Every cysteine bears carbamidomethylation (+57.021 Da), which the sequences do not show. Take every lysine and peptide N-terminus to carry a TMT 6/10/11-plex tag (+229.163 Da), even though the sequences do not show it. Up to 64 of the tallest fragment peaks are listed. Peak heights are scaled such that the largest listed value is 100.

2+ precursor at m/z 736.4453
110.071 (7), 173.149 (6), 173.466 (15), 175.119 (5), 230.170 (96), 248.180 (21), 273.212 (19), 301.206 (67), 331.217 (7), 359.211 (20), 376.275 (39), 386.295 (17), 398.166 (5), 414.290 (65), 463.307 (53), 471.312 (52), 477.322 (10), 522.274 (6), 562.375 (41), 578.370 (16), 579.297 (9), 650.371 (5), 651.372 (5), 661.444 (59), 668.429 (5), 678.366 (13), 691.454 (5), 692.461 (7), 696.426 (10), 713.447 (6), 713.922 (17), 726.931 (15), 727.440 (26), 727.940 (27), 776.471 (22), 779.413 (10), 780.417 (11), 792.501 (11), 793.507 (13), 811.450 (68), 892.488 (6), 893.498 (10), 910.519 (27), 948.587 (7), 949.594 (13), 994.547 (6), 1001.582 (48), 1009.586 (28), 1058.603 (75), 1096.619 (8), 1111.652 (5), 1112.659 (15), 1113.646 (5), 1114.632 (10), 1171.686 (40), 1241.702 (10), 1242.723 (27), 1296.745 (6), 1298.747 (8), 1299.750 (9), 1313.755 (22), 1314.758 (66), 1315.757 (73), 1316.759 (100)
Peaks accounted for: y1 = 376.28 | y2 = 463.31 | y3 = 562.38 | y4 = 661.44 | y5 = 776.47 | y7 = 1001.58 | y8 = 1058.60 | y9 = 1171.69 | b1 = 301.21 | b2 = 414.29 | b3 = 471.31 | b5 = 696.43 | b6 = 811.45 | b7 = 910.52 | b8 = 1009.59 | b9 = 1096.62 | b7-NH3 = 893.50 | a1 = 273.21 | a2 = 386.30 | a5 = 668.43 | p-H2O^2 = 727.44 | p-NH3^2 = 727.94 | GPQD internal = 398.17 | cleaved tag = 230.17
Rank 1: ALGPQDVVSK
Estimated probability: 99%
Elemental formula: C60[13C]8H116N14[15N]2O19
Calculated mass: 1470.8812 Da
Explained intensity: 59%
Bonds covered: 8 of 9
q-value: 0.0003
Source protein: Coatomer subunit alpha (CTHT_0049000, G0SB59)
Location: 1059-1068
Taxon: Chaetomium thermophilum
Another precursor seems to contribute: EYGVTITTK/2 at m/z 735.43, with y2 = 477.32 | b2 = 522.27 | y3 = 578.37 | b3 = 579.30 | b4 = 678.37 | y4 = 691.45 | b5 = 779.41 | y5 = 792.50 | y7 = 948.59 | y8 = 1111.65

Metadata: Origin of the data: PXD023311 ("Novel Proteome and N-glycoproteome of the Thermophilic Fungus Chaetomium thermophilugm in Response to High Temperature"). Sampled organism(s): Thermochaetoides thermophila. Conditions of this sample: strain: CGMCC 3.17990; material: mycelium; medium: CCM medium; time: 3 days growth; temperature: 30, 50 and 55 °C mixed in one TMT set; fraction: 6. Enzymatic digestion was performed using trypsin. Precursors were fragmented using HCD; instrument: Q Exactive Plus.